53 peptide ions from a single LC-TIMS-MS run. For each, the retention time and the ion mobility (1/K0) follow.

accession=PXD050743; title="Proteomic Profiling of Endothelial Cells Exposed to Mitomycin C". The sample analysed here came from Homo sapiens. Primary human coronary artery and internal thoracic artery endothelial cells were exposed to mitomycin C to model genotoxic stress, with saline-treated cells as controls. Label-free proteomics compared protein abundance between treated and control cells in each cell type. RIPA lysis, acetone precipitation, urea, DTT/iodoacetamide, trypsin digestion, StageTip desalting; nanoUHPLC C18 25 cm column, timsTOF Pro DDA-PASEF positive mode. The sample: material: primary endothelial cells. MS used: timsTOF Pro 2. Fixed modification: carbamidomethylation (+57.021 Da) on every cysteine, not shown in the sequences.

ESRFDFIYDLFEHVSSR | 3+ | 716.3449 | 60.6 min | 0.907
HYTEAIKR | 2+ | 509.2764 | 6.3 min | 0.852
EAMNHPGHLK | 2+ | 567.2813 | 6.3 min | 0.879
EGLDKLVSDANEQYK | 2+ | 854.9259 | 25.3 min | 1.066
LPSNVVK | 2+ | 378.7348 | 7.2 min | 0.726
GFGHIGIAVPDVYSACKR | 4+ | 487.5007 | 37.0 min | 0.804
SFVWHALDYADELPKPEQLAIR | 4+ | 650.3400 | 54.6 min | 0.951
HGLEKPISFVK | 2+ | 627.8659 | 18.1 min | 0.978
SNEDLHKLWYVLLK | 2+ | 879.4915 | 52.4 min | 1.126
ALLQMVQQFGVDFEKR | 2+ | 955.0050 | 57.5 min | 1.164
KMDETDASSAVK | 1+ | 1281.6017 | 7.8 min | 1.548
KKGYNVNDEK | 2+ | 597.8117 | 4.9 min | 0.864
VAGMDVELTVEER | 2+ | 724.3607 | 33.3 min | 1.004
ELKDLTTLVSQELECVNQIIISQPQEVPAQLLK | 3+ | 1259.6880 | 64.0 min | 1.158
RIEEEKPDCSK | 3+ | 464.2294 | 5.8 min | 0.784
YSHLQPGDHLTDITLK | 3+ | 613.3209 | 26.4 min | 0.828
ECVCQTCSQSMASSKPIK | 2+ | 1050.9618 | 11.3 min | 1.164
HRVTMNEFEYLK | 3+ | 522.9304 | 23.5 min | 0.880
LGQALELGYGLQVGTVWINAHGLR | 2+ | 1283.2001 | 59.4 min | 1.466
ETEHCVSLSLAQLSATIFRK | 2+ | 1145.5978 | 54.4 min | 1.376
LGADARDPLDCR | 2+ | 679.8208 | 15.9 min | 0.963
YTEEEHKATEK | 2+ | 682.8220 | 5.2 min | 0.936
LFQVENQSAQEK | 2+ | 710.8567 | 16.5 min | 0.981
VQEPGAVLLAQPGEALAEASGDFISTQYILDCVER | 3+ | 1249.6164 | 63.0 min | 1.397
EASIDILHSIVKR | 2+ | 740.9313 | 36.2 min | 1.039
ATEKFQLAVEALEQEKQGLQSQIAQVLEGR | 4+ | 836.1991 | 60.8 min | 1.062
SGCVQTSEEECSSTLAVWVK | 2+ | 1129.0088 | 38.0 min | 1.220
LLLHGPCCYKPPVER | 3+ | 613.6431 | 22.7 min | 0.929
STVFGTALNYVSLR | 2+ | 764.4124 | 52.8 min | 1.014
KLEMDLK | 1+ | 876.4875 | 10.3 min | 1.067
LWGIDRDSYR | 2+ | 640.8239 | 24.5 min | 0.938
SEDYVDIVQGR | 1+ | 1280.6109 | 25.9 min | 1.542
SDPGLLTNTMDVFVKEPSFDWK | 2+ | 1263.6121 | 59.1 min | 1.352
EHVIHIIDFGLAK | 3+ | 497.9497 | 39.0 min | 0.864
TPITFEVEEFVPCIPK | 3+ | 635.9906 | 59.8 min | 0.873
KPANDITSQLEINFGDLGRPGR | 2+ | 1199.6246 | 52.4 min | 1.330
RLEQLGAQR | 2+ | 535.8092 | 8.8 min | 0.876
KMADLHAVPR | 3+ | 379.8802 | 11.2 min | 0.744
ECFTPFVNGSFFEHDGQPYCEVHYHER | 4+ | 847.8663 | 44.0 min | 1.034
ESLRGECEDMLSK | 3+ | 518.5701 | 15.6 min | 0.778
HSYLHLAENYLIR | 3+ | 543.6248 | 33.7 min | 0.851
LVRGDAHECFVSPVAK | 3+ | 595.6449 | 16.8 min | 0.910
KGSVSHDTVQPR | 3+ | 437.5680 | 5.8 min | 0.805
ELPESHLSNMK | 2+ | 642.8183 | 14.5 min | 0.944
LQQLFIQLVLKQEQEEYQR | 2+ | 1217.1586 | 55.2 min | 1.316
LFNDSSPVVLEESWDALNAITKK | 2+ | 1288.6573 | 60.8 min | 1.523
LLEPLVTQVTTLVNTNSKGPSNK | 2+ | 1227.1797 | 53.7 min | 1.416
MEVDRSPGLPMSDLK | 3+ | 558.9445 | 29.7 min | 0.781
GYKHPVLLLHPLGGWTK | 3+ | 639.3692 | 34.2 min | 0.910
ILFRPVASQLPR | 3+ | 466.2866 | 32.2 min | 0.808
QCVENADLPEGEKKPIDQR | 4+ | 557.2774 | 13.0 min | 0.829
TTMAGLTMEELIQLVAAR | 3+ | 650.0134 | 63.7 min | 0.870
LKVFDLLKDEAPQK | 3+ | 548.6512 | 39.1 min | 0.830